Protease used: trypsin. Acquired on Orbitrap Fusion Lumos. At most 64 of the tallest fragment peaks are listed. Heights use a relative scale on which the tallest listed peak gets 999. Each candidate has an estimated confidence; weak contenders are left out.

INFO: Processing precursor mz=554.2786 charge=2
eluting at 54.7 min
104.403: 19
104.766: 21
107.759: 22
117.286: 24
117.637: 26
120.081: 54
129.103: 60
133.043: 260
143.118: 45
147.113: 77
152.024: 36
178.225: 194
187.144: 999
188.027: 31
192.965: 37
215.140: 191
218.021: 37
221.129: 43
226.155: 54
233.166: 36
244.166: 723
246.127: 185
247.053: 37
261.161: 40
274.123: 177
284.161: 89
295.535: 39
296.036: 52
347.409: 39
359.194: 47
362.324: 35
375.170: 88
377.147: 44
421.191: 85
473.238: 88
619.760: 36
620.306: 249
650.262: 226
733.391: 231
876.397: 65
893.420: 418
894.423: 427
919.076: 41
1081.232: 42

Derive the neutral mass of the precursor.
1106.543 Da, found by subtracting 1.00728 from the m/z and multiplying the difference by 2.

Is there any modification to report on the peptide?
Yes. To be listed: carbamidomethylation on C3.

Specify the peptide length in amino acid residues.
9 residues in total.

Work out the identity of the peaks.
120.081 = immonium F | 129.103 = y1-H2O | 133.043 = immonium C(cam) | 147.113 = y1 | 187.144 = a2 | 215.140 = b2 | 226.155 = y2-H2O | 233.166 = int LF-CO | 244.166 = y2 | 246.127 = int LC[Carbamidomethyl]-CO | 261.161 = int LF | 274.123 = int LC[Carbamidomethyl] | 359.194 = y3 | 375.170 = b3 | 377.147 = int FND | 421.191 = int C[Carbamidomethyl]LF | 473.238 = y4 | 620.306 = y5 | 733.391 = y6 | 876.397 = y7-NH3 | 893.420 = y7 | 894.423 = y7 M+1

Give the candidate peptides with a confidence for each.
TLC[Carbamidomethyl]LFNDPK
Confidence: almost certain

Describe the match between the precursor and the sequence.
We calculate m/z 554.2788, so the error is -0.3 ppm.

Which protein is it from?
Glutamate dehydrogenase, putative (PBANKA_1228200, A0A509ANY7), residues 322 to 330.

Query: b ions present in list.
b2 and b3.

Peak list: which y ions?
y1, y2, y3, y4, y5, y6 and y7.